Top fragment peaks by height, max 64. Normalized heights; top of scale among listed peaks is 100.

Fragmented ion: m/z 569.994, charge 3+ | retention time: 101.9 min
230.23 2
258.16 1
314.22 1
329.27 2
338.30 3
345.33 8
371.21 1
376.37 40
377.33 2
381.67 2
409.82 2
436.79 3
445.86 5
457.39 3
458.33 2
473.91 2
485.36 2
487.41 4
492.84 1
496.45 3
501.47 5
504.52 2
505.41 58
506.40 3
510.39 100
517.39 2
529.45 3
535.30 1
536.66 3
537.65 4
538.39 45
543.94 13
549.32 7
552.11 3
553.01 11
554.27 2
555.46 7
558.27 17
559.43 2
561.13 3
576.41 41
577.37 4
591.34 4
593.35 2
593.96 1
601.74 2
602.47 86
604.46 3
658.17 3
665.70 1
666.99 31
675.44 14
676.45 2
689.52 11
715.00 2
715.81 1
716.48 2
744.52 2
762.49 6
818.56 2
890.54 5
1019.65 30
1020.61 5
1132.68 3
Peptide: [+229.1629]-VQFASQEIAEK[+229.1629]
Confidence in the match: 0.65
Other possibilities: [+229.1629]-VQFASQELAEK[+229.1629] 0.35
I/L variants: identical fragment masses.
Fragment ions (best match):
ion	m/z
y4 2+	345.33
y1	376.37
y1 M+1	377.33
b6-H2O 2+	436.79
b6 2+	445.86
b2	457.39
y6 2+	473.91
y2-H2O	487.41
b7-H2O 2+	501.47
y2	505.41
y2 M+1	506.40
b7 2+	510.39
y8-H2O 2+	543.94
y8 2+	553.01
y3	576.41
y3 M+1	577.37
b9-H2O 2+	593.35
b9 2+	602.47
b3	604.46
b10 2+	666.99
b4	675.44
b4 M+1	676.45
y4	689.52
b5	762.49
y5	818.56
b6	890.54
b7	1019.65
b7 M+1	1020.61
b8	1132.68

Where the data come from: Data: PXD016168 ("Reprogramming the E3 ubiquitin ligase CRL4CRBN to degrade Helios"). The specimen is from Homo sapiens. Experimental condition: run type: fraction series; strain: Jurkat; material: cells; health: T-cell acute lymphoblastic leukemia cell line; time: 4 hours; tmt channels: vehicle (DMSO) x3, ALV1 1 µM, ALV2 1 µM; fraction: 20. Digestion was done with trypsin. MS/MS on Orbitrap Fusion Lumos, fragmentation by CID. Fragment masses are of low resolution, good to about 0.5 m/z.